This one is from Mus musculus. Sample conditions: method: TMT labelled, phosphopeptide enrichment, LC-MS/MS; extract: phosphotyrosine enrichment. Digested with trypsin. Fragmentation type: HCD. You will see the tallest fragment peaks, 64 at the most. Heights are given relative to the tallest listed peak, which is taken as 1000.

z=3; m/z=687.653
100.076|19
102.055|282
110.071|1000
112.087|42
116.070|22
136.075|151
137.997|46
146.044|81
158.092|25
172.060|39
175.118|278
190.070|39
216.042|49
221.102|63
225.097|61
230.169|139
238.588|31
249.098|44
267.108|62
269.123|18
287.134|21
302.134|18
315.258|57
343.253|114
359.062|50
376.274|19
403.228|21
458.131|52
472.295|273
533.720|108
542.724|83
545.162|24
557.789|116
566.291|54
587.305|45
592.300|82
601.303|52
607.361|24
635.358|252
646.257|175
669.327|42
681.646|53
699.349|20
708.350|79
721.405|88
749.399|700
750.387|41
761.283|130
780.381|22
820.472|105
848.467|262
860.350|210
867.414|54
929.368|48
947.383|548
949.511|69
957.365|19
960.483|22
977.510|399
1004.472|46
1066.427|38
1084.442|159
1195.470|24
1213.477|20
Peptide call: (+229.16)-IEYNVEHSVDY(+79.97)VER [firm, 99%]
Chemical formula: C85[13C]4H135N21[15N]O32P
Explained intensity: 90%
Bonds covered: 12 of 13
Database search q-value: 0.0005
From protein: Syntaxin-1B (Stx1b, P61264)
Taxon: Mus musculus
Measured neutral mass: 2059.937 Da
Assignments:
100.076|19 unknown
102.055|282 immonium E
110.071|1000 immonium H
112.087|42 immonium R-NH3
116.070|22 unknown
136.075|151 immonium Y
137.997|46 unknown
146.044|81 unknown
158.092|25 y1-NH3
172.060|39 unknown
175.118|278 y1
190.070|39 unknown
216.042|49 immonium Y(ph)
221.102|63 unknown
225.097|61 int(HS)
230.169|139 intact tag
238.588|31 unknown
249.098|44 int(EH-H2O)
267.108|62 int(EH)
269.123|18 unknown
287.134|21 y2-NH3
302.134|18 int(SVD)
315.258|57 a1
343.253|114 b1
359.062|50 int(DY(+79.97))
376.274|19 unknown
403.228|21 y3
458.131|52 int(VDY(+79.97))
472.295|273 b2
533.720|108 y8-H2O 2+
542.724|83 y8 2+
545.162|24 int(SVDY(+79.97))
557.789|116 b7 2+
566.291|54 unknown
587.305|45 unknown
592.300|82 b8-H2O 2+
601.303|52 b8 2+
607.361|24 a3
635.358|252 b3
646.257|175 y4
669.327|42 unknown
681.646|53 precursor-H2O 3+
699.349|20 b10-H2O 2+
708.350|79 b10 2+
721.405|88 a4
749.399|700 b4
750.387|41 unknown
761.283|130 y5
780.381|22 unknown
820.472|105 a5
848.467|262 b5
860.350|210 y6
867.414|54 unknown
929.368|48 y7-H2O
947.383|548 y7
949.511|69 a6
957.365|19 unknown
960.483|22 b6-NH3
977.510|399 b6
1004.472|46 unknown
1066.427|38 y8-H2O
1084.442|159 y8
1195.470|24 y9-H2O
1213.477|20 y9